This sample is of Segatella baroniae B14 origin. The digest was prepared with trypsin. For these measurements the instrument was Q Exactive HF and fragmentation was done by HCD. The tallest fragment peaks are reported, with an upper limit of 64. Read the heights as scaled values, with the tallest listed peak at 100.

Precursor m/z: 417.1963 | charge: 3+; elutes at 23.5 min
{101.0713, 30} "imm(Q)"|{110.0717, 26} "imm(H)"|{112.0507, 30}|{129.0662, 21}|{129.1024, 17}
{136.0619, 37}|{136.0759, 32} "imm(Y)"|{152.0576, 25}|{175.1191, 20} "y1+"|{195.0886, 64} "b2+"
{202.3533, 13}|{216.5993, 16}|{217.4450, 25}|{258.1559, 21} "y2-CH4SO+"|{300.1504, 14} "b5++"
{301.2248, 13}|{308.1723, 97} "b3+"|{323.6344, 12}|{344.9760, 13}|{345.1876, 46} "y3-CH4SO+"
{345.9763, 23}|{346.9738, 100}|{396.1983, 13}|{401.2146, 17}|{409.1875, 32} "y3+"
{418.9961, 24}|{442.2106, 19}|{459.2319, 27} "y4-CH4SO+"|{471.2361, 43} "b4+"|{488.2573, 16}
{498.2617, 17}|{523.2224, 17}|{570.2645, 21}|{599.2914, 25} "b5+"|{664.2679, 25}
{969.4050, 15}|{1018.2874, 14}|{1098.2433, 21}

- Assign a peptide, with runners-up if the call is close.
  GHLYQQNSM[Oxidation]R [0.99]

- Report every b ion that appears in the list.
  b2, b3, b4 and b5.

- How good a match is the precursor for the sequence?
  Using the theoretical m/z of 417.1963, one obtains an error of +0.1 ppm.

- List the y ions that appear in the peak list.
  y1 and y3.